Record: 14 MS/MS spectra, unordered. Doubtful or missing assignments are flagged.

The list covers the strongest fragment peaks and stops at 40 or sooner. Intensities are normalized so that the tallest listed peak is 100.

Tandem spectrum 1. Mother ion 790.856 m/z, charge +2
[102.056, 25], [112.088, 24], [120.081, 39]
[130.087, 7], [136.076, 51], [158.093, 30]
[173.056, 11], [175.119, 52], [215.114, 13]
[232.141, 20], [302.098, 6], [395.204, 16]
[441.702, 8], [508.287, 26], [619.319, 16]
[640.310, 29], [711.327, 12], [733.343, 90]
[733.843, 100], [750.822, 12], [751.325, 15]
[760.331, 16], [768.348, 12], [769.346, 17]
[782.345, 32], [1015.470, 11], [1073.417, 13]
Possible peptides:
  DGETFQLMELYGR, carrying a sodium ion in place of a proton (+21.982 Da) at an undetermined site [fairly high, 90%]
Neutral mass: 1579.697 Da
What each peak is:
102.06	imm E
112.09	imm R-NH3
120.08	imm F
136.08	imm Y
158.09	y1-NH3
173.06	b2
175.12	y1
215.11	y2-NH3
232.14	y2
302.10	b3
395.20	y3
508.29	y4
640.31	y10(2+)
733.34	y12(2+)
733.84	y12(2+) isotope
782.35	prec-NH3(2+)
1073.42	b9

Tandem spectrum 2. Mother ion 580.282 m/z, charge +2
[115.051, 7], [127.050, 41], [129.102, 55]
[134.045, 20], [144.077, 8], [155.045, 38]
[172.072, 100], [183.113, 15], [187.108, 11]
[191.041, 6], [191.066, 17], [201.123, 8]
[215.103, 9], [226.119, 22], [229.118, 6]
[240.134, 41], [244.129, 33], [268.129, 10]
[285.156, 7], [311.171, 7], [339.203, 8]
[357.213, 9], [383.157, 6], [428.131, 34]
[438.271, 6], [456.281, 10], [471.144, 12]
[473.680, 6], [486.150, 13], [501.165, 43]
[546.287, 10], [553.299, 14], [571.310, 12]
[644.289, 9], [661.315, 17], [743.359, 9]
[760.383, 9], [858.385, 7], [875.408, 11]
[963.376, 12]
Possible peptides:
  GNLDVDKLNGD [high, 99%]
Formula: C47H78N14O20
Neutral mass: 1158.549 Da
What each peak is:
134.05	y1
144.08	a2
155.05	b2-NH3
172.07	b2
191.07	y2
268.13	b3-NH3
285.16	b3
357.21	internal DKL
383.16	b4-NH3
456.28	internal VDKL
546.29	y5
644.29	y6-NH3
661.32	y6
743.36	y7-NH3
760.38	y7
858.39	y8-NH3
875.41	y8

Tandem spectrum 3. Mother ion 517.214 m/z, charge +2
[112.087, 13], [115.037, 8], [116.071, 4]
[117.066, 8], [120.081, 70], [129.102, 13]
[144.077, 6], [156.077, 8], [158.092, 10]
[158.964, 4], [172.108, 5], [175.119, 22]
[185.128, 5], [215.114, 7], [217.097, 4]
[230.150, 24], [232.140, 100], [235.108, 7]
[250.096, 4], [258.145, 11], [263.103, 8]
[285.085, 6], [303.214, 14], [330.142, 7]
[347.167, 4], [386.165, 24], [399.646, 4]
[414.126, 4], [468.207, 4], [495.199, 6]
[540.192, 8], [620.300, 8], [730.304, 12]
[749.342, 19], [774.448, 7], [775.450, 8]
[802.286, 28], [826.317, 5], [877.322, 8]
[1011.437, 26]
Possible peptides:
  FDETTADGR, carrying a sodium ion in place of a proton (+21.982 Da) at an undetermined site [fairly high, 90%]
Neutral mass: 1032.413 Da
What each peak is:
112.09	imm R-NH3
120.08	imm F
158.09	y1-NH3
175.12	y1
215.11	y2-NH3
232.14	y2
285.09	b2
330.14	y3-NH3
347.17	y3
414.13	b3
620.30	y6
749.34	y7
802.29	b7

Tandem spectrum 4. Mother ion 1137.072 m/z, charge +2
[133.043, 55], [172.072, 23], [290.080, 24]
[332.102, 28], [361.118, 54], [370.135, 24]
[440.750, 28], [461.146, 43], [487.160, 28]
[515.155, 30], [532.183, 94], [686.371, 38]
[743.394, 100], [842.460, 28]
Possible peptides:
  (+57.02)-GGC(+57.02)EAIVDTGTSLLVGPVDEVK [low, 40%]
  other [low, 60%]
Neutral mass: 2272.129 Da
What each peak is:
133.04	imm C(cam)
172.07	b2
290.08	internal C(+57.02)E
332.10	b3
361.12	internal C(+57.02)EA
461.15	b4
532.18	b5
686.37	y6
743.39	y7
842.46	y8

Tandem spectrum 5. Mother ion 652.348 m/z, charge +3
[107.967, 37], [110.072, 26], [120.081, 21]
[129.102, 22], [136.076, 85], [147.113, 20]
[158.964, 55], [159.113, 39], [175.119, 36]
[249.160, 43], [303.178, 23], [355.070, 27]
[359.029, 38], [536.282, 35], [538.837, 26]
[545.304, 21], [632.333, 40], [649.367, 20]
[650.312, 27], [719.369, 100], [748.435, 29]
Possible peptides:
  Q(+0.98)GIHVLVSTSNVSSLEGAR [fairly high, 85%]
  other [very low, 15%]
Formula: C82H139N25O30
Neutral mass: 1954.022 Da
What each peak is:
110.07	imm H
175.12	y1
303.18	y3
536.28	b5
545.30	y5
632.33	y6
649.37	b6
719.37	y7
748.44	b7

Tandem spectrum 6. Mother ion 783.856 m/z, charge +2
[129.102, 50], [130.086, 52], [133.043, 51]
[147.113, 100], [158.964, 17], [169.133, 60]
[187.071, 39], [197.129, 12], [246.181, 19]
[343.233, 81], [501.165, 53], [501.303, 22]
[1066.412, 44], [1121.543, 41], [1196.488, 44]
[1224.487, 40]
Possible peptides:
  EGVC(+57.02)PEGSIDSAPVK with a sodium ion in place of a proton (+21.982 Da) (unlocalised) [low, 40%]
  other [low, 60%]
Neutral mass: 1565.697 Da
What each peak is:
129.10	y1-H2O
130.09	y1-NH3
133.04	imm C(cam)
147.11	y1
169.13	internal PV-CO
187.07	b2
197.13	internal PV
246.18	y2
343.23	y3
501.30	y5
1066.41	b10
1121.54	y11
1196.49	a12
1224.49	b12

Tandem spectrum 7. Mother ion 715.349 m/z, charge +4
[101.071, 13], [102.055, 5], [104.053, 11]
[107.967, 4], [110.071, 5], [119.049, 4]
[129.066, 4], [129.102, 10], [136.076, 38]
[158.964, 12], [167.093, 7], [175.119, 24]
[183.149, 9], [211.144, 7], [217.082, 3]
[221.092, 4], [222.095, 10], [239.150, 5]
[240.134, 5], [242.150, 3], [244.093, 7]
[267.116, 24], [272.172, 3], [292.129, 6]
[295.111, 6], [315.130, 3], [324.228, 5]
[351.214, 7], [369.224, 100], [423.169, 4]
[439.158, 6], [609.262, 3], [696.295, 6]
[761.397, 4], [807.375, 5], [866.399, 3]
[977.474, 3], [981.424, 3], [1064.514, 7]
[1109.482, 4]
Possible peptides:
  MYQKPIIQSEYGADAVSGLH(+57.02)EDPPR [very low, 35%]
  other [medium, 65%]
Neutral mass: 2857.367 Da
What each peak is:
101.07	imm Q
102.06	imm E
104.05	imm M
110.07	imm H
129.07	internal GA
136.08	imm Y
175.12	y1
183.15	internal PI-CO
211.14	internal PI
217.08	internal SE
221.09	internal YG
242.15	internal IQ
244.09	internal GAD
267.12	a2
272.17	y2
292.13	internal YQ
295.11	b2
315.13	internal GADA
324.23	internal PII
351.21	y3-H2O
369.22	y3
423.17	b3
439.16	internal H(+57.02)ED
761.40	b6
807.38	y6
977.47	y8
1064.51	y9

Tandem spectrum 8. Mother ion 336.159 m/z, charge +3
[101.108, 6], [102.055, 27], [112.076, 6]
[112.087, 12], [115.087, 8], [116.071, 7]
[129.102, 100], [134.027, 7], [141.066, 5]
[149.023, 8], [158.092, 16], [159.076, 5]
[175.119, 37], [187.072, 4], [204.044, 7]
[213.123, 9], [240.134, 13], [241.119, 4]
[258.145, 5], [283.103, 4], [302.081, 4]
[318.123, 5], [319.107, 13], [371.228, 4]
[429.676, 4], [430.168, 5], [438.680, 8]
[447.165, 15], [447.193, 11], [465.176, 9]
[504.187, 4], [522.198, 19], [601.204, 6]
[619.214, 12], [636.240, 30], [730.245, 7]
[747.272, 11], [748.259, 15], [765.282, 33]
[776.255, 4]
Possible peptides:
  IKEN(+0.98)GEC(+57.02)R [low, 60%]
  other [low, 40%]
Neutral mass: 1005.455 Da
What each peak is:
101.11	imm K
102.06	imm E
112.09	imm R-NH3
158.09	y1-NH3
175.12	y1
318.12	y2-NH3
371.23	b3
438.68	y7-NH3(2+)
447.17	y3-NH3
447.19	y7(2+)
504.19	y4-NH3
619.21	y5-NH3
636.24	y5
747.27	y6-H2O
748.26	y6-NH3
765.28	y6

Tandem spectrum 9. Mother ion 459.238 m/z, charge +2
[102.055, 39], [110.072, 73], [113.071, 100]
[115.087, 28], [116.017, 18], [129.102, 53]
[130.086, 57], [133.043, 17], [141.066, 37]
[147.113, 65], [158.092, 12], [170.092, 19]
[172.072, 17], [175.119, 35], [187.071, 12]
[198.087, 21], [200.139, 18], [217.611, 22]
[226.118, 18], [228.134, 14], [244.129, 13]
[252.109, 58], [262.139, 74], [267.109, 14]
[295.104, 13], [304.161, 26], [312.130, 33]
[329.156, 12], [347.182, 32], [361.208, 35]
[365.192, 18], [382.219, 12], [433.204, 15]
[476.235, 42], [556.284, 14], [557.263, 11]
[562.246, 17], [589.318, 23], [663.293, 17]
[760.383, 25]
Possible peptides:
  R(+0.98)GNLDVDK [fairly high, 90%]
Formula: C37H64N12O15
Neutral mass: 916.461 Da
What each peak is:
129.10	y1-H2O
130.09	y1-NH3
147.11	y1
198.09	b2-NH3
244.13	y2-H2O
262.14	y2
312.13	b3-NH3
329.16	b3
361.21	y3
476.24	y4
557.26	b5
589.32	y5
760.38	y7

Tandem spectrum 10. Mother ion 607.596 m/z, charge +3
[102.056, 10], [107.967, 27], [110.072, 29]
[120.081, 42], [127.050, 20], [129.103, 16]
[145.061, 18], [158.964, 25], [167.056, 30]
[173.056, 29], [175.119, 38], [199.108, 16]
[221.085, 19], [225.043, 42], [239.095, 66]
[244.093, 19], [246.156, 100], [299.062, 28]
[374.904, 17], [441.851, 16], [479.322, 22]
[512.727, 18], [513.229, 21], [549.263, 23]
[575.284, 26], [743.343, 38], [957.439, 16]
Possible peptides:
  GDATENFEDVGHSTDAR [fairly high, 90%]
Formula: C73H109N23O32
Neutral mass: 1819.766 Da
What each peak is:
102.06	imm E
110.07	imm H
120.08	imm F
145.06	a2
173.06	b2
175.12	y1
244.09	b3
246.16	y2
549.26	y5
743.34	y7
957.44	y9

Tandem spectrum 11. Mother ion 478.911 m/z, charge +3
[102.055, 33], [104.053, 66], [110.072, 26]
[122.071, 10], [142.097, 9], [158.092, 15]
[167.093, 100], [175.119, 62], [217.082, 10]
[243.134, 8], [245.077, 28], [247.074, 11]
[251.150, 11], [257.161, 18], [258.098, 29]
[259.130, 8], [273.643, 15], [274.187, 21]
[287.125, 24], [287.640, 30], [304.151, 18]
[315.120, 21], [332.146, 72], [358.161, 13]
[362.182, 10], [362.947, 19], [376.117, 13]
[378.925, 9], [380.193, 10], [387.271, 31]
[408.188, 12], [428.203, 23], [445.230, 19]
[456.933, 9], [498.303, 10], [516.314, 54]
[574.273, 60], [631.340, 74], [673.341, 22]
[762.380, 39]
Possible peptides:
  HH(+57.02)LEVMDELVR [very low, 30%]
  H(+57.02)HLEVMDELVR [very low, 20%]
  (+57.02)-HHLEVMDELVR [very low, 20%]
  other [very low, 30%]
Neutral mass: 1433.711 Da
What each peak is (first sequence):
102.06	imm E
104.05	imm M
110.07	imm H
158.09	y1-NH3
175.12	y1
217.08	internal DE-CO
243.13	internal LE
245.08	internal DE
247.07	internal MD
257.16	y2-NH3
274.19	y2
287.64	b4(2+)
304.15	a2
332.15	b2
358.16	internal DEL
376.12	internal MDE
387.27	y3
445.23	b3
498.30	y4-H2O
516.31	y4
574.27	b4
631.34	y5
673.34	b5
762.38	y6

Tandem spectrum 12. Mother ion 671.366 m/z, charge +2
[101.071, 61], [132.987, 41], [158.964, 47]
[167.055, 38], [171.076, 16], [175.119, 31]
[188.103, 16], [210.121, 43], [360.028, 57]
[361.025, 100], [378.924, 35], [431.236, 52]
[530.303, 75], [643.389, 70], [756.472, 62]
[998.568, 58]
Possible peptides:
  NTQNQLLVQQR [high, 99%]
Formula: C55H96N20O19
Neutral mass: 1340.717 Da
What each peak is:
101.07	imm Q
175.12	y1
188.10	a2
431.24	y3
530.30	y4
643.39	y5
756.47	y6
998.57	y8

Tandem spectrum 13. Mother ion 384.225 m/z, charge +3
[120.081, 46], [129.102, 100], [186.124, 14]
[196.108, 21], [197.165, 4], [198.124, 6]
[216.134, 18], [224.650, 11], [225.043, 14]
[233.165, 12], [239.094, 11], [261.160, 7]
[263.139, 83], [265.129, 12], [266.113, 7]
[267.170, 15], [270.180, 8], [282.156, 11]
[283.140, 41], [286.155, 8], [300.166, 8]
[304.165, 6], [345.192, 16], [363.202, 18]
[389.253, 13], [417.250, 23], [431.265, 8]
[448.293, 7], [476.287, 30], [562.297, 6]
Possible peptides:
  SKFLINGKPF [high, 99%]
Formula: C56H87N13O13
Neutral mass: 1149.653 Da
What each peak is:
120.08	imm F
198.12	b2-H2O
216.13	b2
263.14	y2
300.17	internal NGK
345.19	b3-H2O
363.20	b3
389.25	internal KFL
448.29	a4
476.29	b4
562.30	y5

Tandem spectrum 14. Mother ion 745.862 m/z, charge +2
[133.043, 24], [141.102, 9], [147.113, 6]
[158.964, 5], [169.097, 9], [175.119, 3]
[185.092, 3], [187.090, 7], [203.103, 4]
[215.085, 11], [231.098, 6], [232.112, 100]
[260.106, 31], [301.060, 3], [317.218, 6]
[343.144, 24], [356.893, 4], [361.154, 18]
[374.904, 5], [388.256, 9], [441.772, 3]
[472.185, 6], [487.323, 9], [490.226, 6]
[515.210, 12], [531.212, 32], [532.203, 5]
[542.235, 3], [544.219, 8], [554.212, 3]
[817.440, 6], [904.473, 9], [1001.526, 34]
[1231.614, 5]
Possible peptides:
  C(+57.02)VTEPSAGSDVAGIK [high, 99%]
Formula: C61H103N17O24S
Neutral mass: 1489.709 Da
What each peak is:
133.04	a1
147.11	y1
185.09	internal PS
203.10	internal TE-CO
231.10	internal TE
232.11	a2
260.11	b2
317.22	y3
343.14	b3-H2O
361.15	b3
388.26	y4
472.19	b4-H2O
487.32	y5
515.21	internal PSAGSD
817.44	y9
904.47	y10
1001.53	y11
1231.61	y13

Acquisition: Sample origin: Rattus norvegicus. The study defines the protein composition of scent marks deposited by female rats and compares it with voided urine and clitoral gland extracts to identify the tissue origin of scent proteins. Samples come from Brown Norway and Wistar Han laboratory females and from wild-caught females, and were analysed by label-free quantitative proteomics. Digestion: trypsin.